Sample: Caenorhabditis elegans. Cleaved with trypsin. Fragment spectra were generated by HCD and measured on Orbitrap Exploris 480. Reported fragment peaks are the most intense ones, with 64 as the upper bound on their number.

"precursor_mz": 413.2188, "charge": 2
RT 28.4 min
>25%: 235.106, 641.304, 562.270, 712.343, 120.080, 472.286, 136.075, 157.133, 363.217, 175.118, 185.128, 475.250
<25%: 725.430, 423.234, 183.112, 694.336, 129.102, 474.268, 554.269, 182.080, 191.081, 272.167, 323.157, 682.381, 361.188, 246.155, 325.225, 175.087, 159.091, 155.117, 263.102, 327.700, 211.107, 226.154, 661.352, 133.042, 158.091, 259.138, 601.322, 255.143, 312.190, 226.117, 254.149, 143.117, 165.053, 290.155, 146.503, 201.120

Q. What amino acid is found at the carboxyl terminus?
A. R, that is, arginine.

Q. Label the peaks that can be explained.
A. 175.118 [y1 +R], 423.234 [y3 +FT], 554.269 [y4 +M], 641.304 [y5 +S], 712.343 [y6 +A], 185.128 [b2 +IA], 158.091 [y1-NH3], 259.138 [y2-NH3], 694.336 [y6-H2O], 254.149 [b3-H2O], 157.133 [a2], 120.080 [imm F]

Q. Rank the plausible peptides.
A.
#1 IASMFTR, probability 0.98

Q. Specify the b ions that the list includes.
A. b2.

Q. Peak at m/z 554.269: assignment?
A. That's y4 at m/z 554.269, in other words the last 4 residues (MFTR), charge 1+.

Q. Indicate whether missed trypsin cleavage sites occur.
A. No site was missed.